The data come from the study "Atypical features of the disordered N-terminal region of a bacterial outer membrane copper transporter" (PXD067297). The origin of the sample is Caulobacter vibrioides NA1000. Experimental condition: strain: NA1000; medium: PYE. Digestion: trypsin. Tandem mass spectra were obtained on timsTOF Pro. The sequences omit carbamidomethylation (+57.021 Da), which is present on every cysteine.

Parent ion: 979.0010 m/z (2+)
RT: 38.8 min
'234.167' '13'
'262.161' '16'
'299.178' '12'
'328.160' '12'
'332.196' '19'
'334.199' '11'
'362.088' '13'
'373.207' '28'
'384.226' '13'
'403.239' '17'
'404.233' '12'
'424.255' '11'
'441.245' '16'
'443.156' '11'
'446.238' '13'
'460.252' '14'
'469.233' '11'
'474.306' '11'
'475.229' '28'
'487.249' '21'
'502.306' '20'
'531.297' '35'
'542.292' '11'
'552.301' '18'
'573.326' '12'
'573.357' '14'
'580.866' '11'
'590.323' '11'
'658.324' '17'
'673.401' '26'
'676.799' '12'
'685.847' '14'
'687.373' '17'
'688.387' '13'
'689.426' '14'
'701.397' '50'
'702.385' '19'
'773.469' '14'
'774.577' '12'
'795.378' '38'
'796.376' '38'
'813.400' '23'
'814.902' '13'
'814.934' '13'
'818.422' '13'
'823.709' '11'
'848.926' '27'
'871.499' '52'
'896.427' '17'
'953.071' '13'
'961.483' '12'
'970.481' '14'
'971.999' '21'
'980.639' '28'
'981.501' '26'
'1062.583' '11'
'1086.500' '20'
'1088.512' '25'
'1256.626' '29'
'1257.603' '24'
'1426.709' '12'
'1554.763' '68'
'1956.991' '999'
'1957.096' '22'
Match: FLAAQGLVAW[Trp->Kynurenin]THGNNPEK
Confidence: probable, 90%
PTMs: oxidation to kynurenine on W10; Calculated monoisotopic mass: 1955.9854 Da; Precursor mass error: +1.1 ppm; Matched intensity: 72%; Bonds covered: 11 of 17; Taxon: Caulobacter vibrioides
Identified fragments: 373.21 -> y3 +PEK | 487.25 -> y4 +N | 658.32 -> y6 +GN | 795.38 -> y7 +H | 896.43 -> y8 +T | 1086.50 -> y9 +W[Trp->Kynurenin] | 1256.63 -> y11 +VA | 1426.71 -> y13 +GL | 1554.76 -> y14 +Q | 813.40 -> y15^2 +A | 848.93 -> y16^2 +A | 332.20 -> b3 +FLA | 403.24 -> b4 +A | 531.30 -> b5 +Q | 701.40 -> b7 +GL | 871.50 -> b9 +VA | 469.23 -> y4-18 | 673.40 -> a7 | 970.48 -> parent-17^2 | 1956.99 -> parent | 328.16 -> int(AAQG) | 384.23 -> int(LAAQ) | 796.38 -> y7 M+1